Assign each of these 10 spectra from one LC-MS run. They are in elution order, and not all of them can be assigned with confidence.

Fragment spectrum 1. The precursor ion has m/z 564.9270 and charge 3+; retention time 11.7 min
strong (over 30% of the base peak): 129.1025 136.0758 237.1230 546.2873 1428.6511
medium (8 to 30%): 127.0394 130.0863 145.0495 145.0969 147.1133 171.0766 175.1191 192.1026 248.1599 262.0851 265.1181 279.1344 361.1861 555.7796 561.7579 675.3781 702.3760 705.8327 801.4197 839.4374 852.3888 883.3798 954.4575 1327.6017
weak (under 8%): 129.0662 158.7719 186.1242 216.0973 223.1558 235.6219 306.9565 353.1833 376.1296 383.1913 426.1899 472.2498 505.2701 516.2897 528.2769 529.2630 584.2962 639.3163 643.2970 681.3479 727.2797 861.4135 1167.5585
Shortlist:
#1 TYTC[+57.0215]NVDHK[+27.9949]PSNTK [good]
Peaks accounted for: [(147.1133, "y1"), (248.1599, "y2"), (546.2873, "y5"), (702.3760, "y6"), (839.4374, "y7"), (954.4575, "y8"), (584.2962, "y10 2+"), (1327.6017, "y11"), (1428.6511, "y12"), (265.1181, "b2"), (129.1025, "y1-H2O"), (130.0863, "y1-NH3"), (528.2769, "y5-H2O"), (529.2630, "y5-NH3"), (237.1230, "a2"), (216.0973, "NT internal"), (262.0851, "TC[+57.0215] internal"), (376.1296, "TC[+57.0215]N internal"), (136.0758, "imm(Y)")]

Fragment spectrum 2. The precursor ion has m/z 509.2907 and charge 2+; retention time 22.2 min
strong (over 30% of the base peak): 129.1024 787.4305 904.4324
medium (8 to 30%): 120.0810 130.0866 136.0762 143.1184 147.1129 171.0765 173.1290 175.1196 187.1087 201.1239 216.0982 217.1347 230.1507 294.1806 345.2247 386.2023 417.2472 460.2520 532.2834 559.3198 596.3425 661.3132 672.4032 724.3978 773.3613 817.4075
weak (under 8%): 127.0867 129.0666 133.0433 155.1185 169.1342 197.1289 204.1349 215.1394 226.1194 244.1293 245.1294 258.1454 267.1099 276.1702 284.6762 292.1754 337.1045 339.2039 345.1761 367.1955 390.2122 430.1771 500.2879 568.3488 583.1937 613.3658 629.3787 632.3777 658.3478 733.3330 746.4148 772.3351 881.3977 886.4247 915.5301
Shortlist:
#1 K[+14.0157]ENPLQFK [fair]
#2 KE[+14.0157]NPLQFK [speculative]
The doubt is over which residue is modified.
Peaks accounted for for the first candidate: [(147.1129, "y1"), (294.1806, "y2"), (632.3777, "y5"), (746.4148, "y6"), (386.2023, "b3"), (596.3425, "b5"), (724.3978, "b6"), (129.1024, "y1-H2O"), (130.0866, "y1-NH3"), (276.1702, "y2-H2O"), (568.3488, "a5"), (500.2879, "p-H2O 2+"), (120.0810, "imm(F)")]

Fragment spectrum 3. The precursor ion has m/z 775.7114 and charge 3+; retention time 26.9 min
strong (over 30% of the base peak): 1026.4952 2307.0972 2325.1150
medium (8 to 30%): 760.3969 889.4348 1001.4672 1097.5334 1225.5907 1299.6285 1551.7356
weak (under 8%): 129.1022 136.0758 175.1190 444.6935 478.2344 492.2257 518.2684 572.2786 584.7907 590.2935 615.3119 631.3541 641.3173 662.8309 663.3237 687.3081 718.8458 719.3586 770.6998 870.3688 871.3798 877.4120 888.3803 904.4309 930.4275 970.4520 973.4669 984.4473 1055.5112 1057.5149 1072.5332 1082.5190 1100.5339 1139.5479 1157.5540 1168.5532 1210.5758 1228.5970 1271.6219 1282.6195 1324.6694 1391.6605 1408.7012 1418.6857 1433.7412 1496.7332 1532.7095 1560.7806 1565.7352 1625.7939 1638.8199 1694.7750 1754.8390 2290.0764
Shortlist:
#1 QSAERN[+0.9840]SNLVGAAHEELQQSR [good]
Peaks accounted for: [(175.1190, "y1"), (518.2684, "y4"), (631.3541, "y5"), (760.3969, "y6"), (889.4348, "y7"), (1026.4952, "y8"), (1097.5334, "y9"), (584.7907, "y10 2+"), (1225.5907, "y11"), (1324.6694, "y12"), (662.8309, "y12 2+"), (1638.8199, "y15"), (1055.5112, "y19 2+"), (572.2786, "b5"), (687.3081, "b6"), (888.3803, "b8"), (444.6935, "b8 2+"), (1001.4672, "b9"), (1100.5339, "b10"), (1157.5540, "b11"), (1228.5970, "b12"), (1299.6285, "b13"), (718.8458, "b14 2+"), (1565.7352, "b15"), (1694.7750, "b16"), (904.4309, "b17 2+"), (870.3688, "b8-H2O"), (984.4473, "b9-NH3"), (492.2257, "b9-H2O 2+"), (1082.5190, "b10-H2O"), (1139.5479, "b11-H2O"), (1210.5758, "b12-H2O"), (641.3173, "b13-H2O 2+"), (1418.6857, "b14-H2O"), (973.4669, "a9"), (1072.5332, "a10"), (2325.1150, "p")]

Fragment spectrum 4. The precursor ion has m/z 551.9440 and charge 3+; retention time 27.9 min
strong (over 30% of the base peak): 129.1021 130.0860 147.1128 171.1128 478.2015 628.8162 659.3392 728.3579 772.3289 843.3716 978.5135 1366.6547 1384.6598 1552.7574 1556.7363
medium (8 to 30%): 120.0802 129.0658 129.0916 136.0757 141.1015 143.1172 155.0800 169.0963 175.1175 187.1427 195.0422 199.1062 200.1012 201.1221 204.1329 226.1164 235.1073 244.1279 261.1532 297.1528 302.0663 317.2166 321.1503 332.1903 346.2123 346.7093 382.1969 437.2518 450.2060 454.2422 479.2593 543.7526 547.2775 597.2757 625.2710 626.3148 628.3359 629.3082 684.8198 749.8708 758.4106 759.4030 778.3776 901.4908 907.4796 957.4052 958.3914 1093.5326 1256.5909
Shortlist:
#1 TPAQYDASELK[+14.0157]ASMK [fair]
#2 TPAQYDASE[+14.0157]LKASMK [speculative]
The doubt is over which residue is modified.
Peaks accounted for for the first candidate: [(147.1128, "y1"), (346.2123, "y6 2+"), (907.4796, "y8"), (454.2422, "y8 2+"), (978.5135, "y9"), (1093.5326, "y10"), (547.2775, "y10 2+"), (1256.5909, "y11"), (628.8162, "y11 2+"), (1384.6598, "y12"), (728.3579, "y13 2+"), (1552.7574, "y14"), (199.1062, "b2"), (129.1021, "y1-H2O"), (130.0860, "y1-NH3"), (1366.6547, "y12-H2O"), (171.1128, "a2"), (297.1528, "PAQ internal"), (136.0757, "imm(Y)")]

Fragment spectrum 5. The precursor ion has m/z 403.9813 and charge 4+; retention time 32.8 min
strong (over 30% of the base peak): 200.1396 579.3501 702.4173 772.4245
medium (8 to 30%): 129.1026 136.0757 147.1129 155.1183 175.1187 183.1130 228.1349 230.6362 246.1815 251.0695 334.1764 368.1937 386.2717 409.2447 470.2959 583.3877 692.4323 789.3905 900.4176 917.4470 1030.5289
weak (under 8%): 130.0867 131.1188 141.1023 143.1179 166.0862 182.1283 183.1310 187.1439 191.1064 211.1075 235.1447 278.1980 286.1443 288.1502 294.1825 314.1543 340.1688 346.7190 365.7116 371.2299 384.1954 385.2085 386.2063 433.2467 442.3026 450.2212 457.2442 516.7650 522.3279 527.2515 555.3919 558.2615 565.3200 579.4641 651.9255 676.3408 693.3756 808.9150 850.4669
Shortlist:
#1 LK[+14.0157]DVLLQVDDERR [fair]
#2 LKD[+14.0157]VLLQVDDERR [speculative]
The doubt is over which residue is modified.
Peaks accounted for for the first candidate: [(175.1187, "y1"), (230.6362, "y3 2+"), (288.1502, "y4 2+"), (789.3905, "y6"), (917.4470, "y7"), (1030.5289, "y8"), (371.2299, "b3"), (470.2959, "b4"), (583.3877, "b5"), (558.2615, "y4-NH3"), (900.4176, "y7-NH3"), (450.2212, "y7-H2O 2+"), (442.3026, "a4"), (555.3919, "a5")]

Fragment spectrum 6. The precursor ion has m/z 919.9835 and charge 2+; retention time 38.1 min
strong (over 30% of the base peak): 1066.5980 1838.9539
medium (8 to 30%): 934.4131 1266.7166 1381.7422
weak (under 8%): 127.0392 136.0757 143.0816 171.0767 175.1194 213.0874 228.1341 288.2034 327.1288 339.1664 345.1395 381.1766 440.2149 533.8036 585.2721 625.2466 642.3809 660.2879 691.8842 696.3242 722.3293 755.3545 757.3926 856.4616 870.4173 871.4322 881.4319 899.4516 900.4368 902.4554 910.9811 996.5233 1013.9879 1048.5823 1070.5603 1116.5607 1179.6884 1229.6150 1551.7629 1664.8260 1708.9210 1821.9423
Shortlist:
#1 ETNLDSLPLVDTHSK[+14.0157]R [fair]
#2 ETNLDSLPLVD[+14.0157]THSKR [speculative]
The doubt is over which residue is modified.
Peaks accounted for for the first candidate: [(175.1194, "y1"), (757.3926, "y6"), (856.4616, "y7"), (1066.5980, "y9"), (533.8036, "y9 2+"), (1179.6884, "y10"), (1266.7166, "y11"), (1381.7422, "y12"), (345.1395, "b3"), (660.2879, "b6"), (870.4173, "b8"), (1664.8260, "b15"), (1048.5823, "y9-H2O"), (213.0874, "b2-H2O"), (327.1288, "b3-H2O"), (440.2149, "b4-H2O"), (755.3545, "b7-H2O"), (910.9811, "p-H2O 2+"), (1838.9539, "p")]

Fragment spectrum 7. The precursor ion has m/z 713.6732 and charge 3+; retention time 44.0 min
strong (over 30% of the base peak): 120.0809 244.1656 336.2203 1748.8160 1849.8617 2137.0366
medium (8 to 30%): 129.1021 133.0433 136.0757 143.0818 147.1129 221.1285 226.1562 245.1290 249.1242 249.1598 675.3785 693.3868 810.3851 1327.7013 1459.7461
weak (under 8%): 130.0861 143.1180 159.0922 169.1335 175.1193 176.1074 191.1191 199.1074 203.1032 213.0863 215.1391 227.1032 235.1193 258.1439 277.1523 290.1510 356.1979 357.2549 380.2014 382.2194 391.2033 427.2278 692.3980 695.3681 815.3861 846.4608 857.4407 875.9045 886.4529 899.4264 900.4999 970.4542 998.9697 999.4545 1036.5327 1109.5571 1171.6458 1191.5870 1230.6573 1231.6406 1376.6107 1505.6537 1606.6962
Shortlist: not identified

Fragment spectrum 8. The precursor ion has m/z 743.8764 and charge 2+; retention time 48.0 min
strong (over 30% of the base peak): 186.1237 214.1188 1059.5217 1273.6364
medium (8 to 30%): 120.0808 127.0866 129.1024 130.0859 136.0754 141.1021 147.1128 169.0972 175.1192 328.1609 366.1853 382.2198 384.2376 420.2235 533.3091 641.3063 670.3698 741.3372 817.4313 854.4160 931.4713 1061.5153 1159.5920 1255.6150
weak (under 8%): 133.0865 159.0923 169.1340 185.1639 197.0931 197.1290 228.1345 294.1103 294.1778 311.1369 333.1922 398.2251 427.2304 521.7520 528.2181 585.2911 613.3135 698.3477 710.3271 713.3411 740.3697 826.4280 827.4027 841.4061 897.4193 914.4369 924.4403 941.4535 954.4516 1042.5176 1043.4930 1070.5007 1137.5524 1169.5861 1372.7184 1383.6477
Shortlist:
#1 NVNVQ[+0.9840]NFHISWK [good]
Peaks accounted for: [(147.1128, "y1"), (333.1922, "y2"), (420.2235, "y3"), (533.3091, "y4"), (670.3698, "y5"), (817.4313, "y6"), (931.4713, "y7"), (1159.5920, "y9"), (1273.6364, "y10"), (1372.7184, "y11"), (214.1188, "b2"), (328.1609, "b3"), (427.2304, "b4"), (954.4516, "b8"), (129.1024, "y1-H2O"), (130.0859, "y1-NH3"), (1042.5176, "y8-H2O"), (1043.4930, "y8-NH3"), (521.7520, "y8-H2O 2+"), (1255.6150, "y10-H2O"), (197.0931, "b2-NH3"), (311.1369, "b3-NH3"), (186.1237, "a2"), (528.2181, "Q[+0.9840]NFH internal"), (120.0808, "imm(F)"), (159.0923, "imm(W)")]

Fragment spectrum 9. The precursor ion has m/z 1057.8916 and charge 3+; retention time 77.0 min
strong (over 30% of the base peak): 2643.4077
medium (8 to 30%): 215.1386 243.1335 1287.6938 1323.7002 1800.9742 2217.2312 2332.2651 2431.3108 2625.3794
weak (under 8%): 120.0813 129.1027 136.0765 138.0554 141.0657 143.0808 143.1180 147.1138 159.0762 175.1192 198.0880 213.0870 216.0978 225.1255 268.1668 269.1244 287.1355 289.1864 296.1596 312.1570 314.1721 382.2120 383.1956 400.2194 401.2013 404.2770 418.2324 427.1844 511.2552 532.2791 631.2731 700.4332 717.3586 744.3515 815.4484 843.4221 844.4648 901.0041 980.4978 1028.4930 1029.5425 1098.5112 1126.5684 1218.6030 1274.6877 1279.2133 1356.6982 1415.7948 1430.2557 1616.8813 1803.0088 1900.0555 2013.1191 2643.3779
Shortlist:
#1 ELASQPDVDGFLVGGASLKPEFVDIINAK[+14.0157]Q [good]
Peaks accounted for: [(289.1864, "y2"), (700.4332, "y6"), (815.4484, "y7"), (1287.6938, "y11"), (1415.7948, "y12"), (1800.9742, "y17"), (901.0041, "y17 2+"), (1900.0555, "y18"), (2013.1191, "y19"), (2217.2312, "y21"), (2332.2651, "y22"), (2431.3108, "y23"), (2643.4077, "y25"), (243.1335, "b2"), (314.1721, "b3"), (401.2013, "b4"), (2625.3794, "y25-H2O"), (225.1255, "b2-H2O"), (296.1596, "b3-H2O"), (383.1956, "b4-H2O"), (511.2552, "b5-H2O"), (215.1386, "a2"), (141.0657, "AS-H2O internal"), (159.0762, "AS internal"), (198.0880, "SQ-H2O internal"), (213.0870, "PD internal"), (216.0978, "SQ internal"), (269.1244, "ASQ-H2O internal"), (287.1355, "ASQ internal"), (312.1570, "PDV internal"), (400.2194, "LASQ internal"), (427.1844, "PDVD internal"), (631.2731, "PDVDGF internal"), (120.0813, "imm(F)")]

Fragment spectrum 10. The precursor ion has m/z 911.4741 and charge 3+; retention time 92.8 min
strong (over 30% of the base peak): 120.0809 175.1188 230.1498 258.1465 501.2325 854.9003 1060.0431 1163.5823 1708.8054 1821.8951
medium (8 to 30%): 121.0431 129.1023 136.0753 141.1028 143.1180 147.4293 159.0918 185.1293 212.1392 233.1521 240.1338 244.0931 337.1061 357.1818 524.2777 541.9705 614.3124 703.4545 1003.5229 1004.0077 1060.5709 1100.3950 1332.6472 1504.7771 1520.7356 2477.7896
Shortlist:
#1 [+57.0215]-SLQDIIAILGMDELSEEDKLTVSR [tentative]
Peaks accounted for: [(175.1188, "y1"), (703.4545, "y6"), (1163.5823, "y10"), (1520.7356, "y13"), (1708.8054, "y15"), (854.9003, "y15 2+"), (1821.8951, "y16"), (1003.5229, "y18 2+"), (1060.0431, "y19 2+"), (258.1465, "b2"), (501.2325, "b4"), (614.3124, "b5"), (240.1338, "b2-H2O"), (230.1498, "a2"), (185.1293, "IA internal"), (244.0931, "QD internal")]

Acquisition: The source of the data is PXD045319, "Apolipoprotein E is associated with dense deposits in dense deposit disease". Sampled organism(s): Homo sapiens. Experimental condition: material: laser-microdissected glomeruli (FFPE kidney biopsy). Protease for the digest: trypsin.